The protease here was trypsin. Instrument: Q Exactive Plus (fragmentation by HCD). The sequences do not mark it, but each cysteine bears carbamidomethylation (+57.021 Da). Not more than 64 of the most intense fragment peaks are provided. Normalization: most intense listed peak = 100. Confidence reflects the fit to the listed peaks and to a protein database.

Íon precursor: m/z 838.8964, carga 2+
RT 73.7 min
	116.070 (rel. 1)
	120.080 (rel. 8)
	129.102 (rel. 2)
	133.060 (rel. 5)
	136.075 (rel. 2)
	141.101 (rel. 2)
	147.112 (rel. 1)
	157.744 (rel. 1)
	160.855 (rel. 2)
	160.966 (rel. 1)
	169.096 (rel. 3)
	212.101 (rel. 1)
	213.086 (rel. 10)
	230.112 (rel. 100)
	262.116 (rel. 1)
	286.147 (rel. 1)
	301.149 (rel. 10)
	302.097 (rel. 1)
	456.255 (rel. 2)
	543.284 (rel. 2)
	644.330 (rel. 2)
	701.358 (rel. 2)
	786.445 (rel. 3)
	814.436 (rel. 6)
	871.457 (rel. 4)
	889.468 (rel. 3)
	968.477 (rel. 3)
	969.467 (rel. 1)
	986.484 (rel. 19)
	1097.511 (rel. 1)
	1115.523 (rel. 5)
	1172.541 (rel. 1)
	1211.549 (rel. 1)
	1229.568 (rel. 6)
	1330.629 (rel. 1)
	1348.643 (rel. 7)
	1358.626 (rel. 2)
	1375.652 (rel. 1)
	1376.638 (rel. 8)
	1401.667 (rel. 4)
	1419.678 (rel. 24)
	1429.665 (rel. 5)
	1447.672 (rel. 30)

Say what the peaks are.
133.060: y1; 230.112: y2; 301.149: y3; 286.147: b2; 456.255: b4; 543.284: b5; 644.330: b6; 701.358: b7; 814.436: b8; 871.457: b9; 986.484: b10; 1115.523: b11; 1172.541: b12; 1229.568: b13; 1376.638: b14; 1447.672: b15; 212.101: y2-H2O; 213.086: y2-NH3; 968.477: b10-H2O; 969.467: b10-NH3; 1097.511: b11-H2O; 1211.549: b13-H2O; 1358.626: b14-H2O; 1429.665: b15-H2O; 786.445: a8; 1348.643: a14; 1419.678: a15; 141.101: internal AP-CO; 169.096: internal AP; 262.116: internal GGF; 302.097: internal GDE; 120.080: immonium F

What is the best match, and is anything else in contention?
ERGLSTGLGDEGGFAPN
How sure: 0.99

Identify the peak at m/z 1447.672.
Ion: b15. m/z: 1447.672. Corresponds to the first 15 residues (ERGLSTGLGDEGGFA), charge 1+.

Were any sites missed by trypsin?
Missed sites: 1, after R2.